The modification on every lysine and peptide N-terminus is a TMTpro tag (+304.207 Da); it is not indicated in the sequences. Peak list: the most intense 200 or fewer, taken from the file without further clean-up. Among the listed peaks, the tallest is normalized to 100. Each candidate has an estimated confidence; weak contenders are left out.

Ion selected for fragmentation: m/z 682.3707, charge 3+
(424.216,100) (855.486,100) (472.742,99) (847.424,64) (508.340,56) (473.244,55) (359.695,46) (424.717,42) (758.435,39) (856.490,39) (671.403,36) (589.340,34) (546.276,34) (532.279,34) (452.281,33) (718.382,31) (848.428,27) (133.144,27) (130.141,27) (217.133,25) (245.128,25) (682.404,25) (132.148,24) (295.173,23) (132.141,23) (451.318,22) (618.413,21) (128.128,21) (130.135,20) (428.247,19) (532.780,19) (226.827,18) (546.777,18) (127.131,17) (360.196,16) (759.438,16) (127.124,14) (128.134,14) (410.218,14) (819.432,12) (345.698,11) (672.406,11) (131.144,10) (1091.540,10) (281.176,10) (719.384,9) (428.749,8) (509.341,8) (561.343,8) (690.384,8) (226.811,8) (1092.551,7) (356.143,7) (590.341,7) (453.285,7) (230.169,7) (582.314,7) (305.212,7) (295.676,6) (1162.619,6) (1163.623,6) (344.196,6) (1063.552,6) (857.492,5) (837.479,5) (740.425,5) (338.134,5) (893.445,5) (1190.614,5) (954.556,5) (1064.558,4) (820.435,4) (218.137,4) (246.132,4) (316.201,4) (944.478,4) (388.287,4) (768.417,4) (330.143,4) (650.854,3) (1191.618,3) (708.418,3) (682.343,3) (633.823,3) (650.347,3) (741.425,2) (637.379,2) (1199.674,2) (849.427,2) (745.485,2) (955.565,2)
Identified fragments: 127.124: reporter ion, 127.131: reporter ion, 128.128: reporter ion, 128.134: reporter ion, 130.135: reporter ion, 130.141: reporter ion, 131.144: reporter ion, 132.141: reporter ion, 132.148: reporter ion, 133.144: reporter ion, 217.133: int(PF-CO), 218.137: int(PF-CO)+i, 245.128: int(PF), 246.132: int(PF)+i, 295.173: b2²⁺, 295.676: b2²⁺+i, 305.212: whole tag, 338.134: int(EEP-H2O), 344.196: int(PFV), 356.143: int(EEP), 359.695: b3²⁺, 360.196: b3²⁺+i, 424.216: b4²⁺, 424.717: b4²⁺+i, 428.247: y5²⁺, 428.749: y5²⁺+i, 451.318: y1, 452.281: b1, 453.285: b1+i, 472.742: b5²⁺, 473.244: b5²⁺+i, 508.340: y2, 509.341: y2+i, 546.276: b6²⁺, 546.777: b6²⁺+i, 561.343: a2, 589.340: b2, 590.341: b2+i, 671.403: y3, 672.406: y3+i, 690.384: a3, 718.382: b3, 719.384: b3+i, 740.425: y4-H2O, 741.425: y4-H2O+i, 758.435: y4, 759.438: y4+i, 819.432: a4, 820.435: a4+i, 837.479: y5-H2O, 847.424: b4, 848.428: b4+i, 849.427: b4+2i, 855.486: y5, 856.490: y5+i, 857.492: y5+2i, 944.478: b5, 954.556: y6, 955.565: y6+i, 1063.552: a6, 1064.558: a6+i, 1091.540: b6, 1092.551: b6+i, 1162.619: a7, 1163.623: a7+i, 1190.614: b7, 1191.618: b7+i
ID: FHEEPFVPSYGK (prob. 0.99)
Formula: C85[13C]14H143N17[15N]4O25
Mass error: -0.6 ppm
Explained intensity: 87%
Source protein: Methionine aminopeptidase (map, Q6MNC1)
Protein positions: 176-187
Organism: Bdellovibrio bacteriovorus
Observed mass: 2044.090 Da
Order not fixed by the main ion series: none

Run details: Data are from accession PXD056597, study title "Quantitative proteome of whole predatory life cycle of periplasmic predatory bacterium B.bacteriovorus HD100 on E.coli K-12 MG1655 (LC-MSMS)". The sample under study is from Bdellovibrio bacteriovorus HD100. The protein sample was treated with trypsin for digestion. Acquisition instrument: Orbitrap Fusion Lumos.